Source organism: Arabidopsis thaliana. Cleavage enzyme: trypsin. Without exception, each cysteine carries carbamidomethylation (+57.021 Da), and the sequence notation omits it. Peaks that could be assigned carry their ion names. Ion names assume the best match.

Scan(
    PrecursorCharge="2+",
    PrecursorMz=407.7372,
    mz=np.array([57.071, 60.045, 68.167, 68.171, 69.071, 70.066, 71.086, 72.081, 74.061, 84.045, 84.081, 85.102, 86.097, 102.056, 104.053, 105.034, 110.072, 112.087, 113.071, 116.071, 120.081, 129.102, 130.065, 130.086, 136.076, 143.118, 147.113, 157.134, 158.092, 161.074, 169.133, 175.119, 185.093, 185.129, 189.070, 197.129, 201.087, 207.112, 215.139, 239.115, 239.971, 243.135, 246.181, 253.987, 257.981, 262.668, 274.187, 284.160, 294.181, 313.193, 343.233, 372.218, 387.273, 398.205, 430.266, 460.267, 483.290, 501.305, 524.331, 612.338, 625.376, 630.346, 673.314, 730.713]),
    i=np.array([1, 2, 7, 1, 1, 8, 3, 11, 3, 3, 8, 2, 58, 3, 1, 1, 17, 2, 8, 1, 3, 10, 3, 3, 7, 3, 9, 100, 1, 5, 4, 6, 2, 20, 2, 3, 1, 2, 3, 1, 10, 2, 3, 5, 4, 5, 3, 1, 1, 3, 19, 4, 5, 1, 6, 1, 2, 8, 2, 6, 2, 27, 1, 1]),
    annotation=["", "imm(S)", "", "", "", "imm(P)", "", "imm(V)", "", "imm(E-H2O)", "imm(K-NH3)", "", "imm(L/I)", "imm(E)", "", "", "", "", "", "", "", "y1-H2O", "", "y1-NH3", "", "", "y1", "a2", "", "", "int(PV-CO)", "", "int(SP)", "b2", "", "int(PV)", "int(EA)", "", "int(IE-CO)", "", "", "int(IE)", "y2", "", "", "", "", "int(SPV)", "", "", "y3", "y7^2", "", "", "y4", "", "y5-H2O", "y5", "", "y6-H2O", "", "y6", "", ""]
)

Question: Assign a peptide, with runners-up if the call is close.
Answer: AIEASPVK - very high, 99%

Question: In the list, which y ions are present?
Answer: y1, y2, y3, y4, y5, y6 and y7.

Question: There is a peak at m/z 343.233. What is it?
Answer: m/z 343.233 is due to y3, that is, the last 3 residues (PVK), charge 1+.